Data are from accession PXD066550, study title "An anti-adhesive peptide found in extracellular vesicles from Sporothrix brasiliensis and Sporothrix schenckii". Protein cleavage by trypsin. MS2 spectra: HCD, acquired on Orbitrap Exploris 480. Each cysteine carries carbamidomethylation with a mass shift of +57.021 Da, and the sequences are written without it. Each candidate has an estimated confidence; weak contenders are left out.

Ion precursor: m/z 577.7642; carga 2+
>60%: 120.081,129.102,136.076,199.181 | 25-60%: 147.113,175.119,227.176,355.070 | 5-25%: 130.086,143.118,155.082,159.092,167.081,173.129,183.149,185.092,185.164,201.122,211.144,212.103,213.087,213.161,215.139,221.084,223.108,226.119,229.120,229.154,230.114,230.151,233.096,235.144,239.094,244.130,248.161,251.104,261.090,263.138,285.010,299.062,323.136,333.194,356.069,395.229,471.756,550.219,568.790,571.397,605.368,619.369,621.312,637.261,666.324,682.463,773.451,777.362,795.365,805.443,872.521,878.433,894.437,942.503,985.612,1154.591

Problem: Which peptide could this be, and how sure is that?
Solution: EMVEGFEWK 99%

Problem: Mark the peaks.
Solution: immonium F 120.081, y1-H2O 129.102, y1-NH3 130.086, y1 147.113, immonium W 159.092, a2 233.096, b2 261.090, y2 333.194, y5 666.324, y6-H2O 777.362, y6 795.365, y7 894.437

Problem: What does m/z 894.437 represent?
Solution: What appears at m/z 894.437 is y7, namely the last 7 residues (VEGFEWK), charge 1+.

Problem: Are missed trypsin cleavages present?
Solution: Count: 0.

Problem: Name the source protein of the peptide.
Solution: Uroporphyrinogen decarboxylase (HEM12, A0ABP0BT32, Sporothrix eucalyptigena), residues 328 to 336; it is shared, with other genes numbering 1.